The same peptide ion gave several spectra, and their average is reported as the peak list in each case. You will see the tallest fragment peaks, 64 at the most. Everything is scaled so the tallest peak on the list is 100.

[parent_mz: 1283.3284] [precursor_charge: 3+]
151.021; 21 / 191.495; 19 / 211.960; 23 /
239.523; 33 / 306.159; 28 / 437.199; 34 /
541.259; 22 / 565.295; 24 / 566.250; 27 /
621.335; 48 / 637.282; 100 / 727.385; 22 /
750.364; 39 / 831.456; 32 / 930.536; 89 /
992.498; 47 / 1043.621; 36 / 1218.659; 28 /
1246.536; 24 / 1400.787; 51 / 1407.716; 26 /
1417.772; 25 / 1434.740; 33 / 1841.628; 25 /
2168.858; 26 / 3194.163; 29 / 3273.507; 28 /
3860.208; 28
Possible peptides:
  ALLHDAPLVLLDEPTEGLDATTESQILELLAEMMR (prob. 90%)
Mods: none | Chemical formula: C168H279N41O57S2 | Theoretical neutral mass: 3846.9635 Da | Matched intensity: 58% | Cleavages seen: 12 of 34 | From protein: Glutathione/L-cysteine transport system ATP-binding/permease protein CydC (cydC, P23886) | Location: 488-522 | Species: Escherichia coli
Ion assignments:
  306.16 y2
  437.20 y3
  566.25 y4
  621.34 b6
  637.28 y5
  750.36 y6
  831.46 b8
  930.54 b9
  992.50 y8
  1043.62 b10
  1218.66 y10
  1400.79 b13

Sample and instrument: Species of origin: Escherichia coli. The technique used to fragment the peptides was HCD.